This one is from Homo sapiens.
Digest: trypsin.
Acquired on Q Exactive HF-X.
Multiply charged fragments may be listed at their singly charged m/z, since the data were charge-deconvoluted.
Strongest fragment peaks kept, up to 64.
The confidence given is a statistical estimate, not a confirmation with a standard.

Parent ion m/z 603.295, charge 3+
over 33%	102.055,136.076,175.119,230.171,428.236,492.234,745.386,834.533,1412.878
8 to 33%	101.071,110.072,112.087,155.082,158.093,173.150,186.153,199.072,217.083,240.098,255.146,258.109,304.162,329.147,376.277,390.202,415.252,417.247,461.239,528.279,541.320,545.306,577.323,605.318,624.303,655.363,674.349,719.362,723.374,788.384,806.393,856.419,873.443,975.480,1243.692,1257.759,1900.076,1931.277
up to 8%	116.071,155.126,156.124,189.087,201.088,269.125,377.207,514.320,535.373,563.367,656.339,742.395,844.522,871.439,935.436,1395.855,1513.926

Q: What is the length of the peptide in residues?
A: Residues: 13.

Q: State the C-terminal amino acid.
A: The residue is arginine (R).

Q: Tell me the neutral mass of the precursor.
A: Mass (neutral) 1806.863 Da, computed as (m/z − 1.00728) × 3.

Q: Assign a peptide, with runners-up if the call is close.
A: [TMT6plex]-M[Oxidation]DLNSEQAEQLER, secure

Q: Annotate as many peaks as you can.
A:
175.119 y1
304.162 y2
417.247 y3
545.306 y4
674.349 y5
745.386 y6
873.443 y7
377.207 b1
492.234 b2
605.318 b3
719.362 b4
806.393 b5
935.436 b6
158.093 y1-NH3
528.279 y4-NH3
656.339 y5-H2O
856.419 y7-NH3
428.236 b2-CH4SO
541.320 b3-CH4SO
655.363 b4-CH4SO
742.395 b5-CH4SO
788.384 b5-H2O
871.439 b6-CH4SO
577.323 a3
329.147 EQA internal
101.071 immonium Q
102.055 immonium E
112.087 immonium R-NH3
230.171 tag ion

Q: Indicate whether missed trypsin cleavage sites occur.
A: None.

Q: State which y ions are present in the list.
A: y1, y2, y3, y4, y5, y6 and y7.

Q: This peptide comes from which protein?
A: Protein FAM98B (FAM98B, Q52LJ0), residues 197 to 209.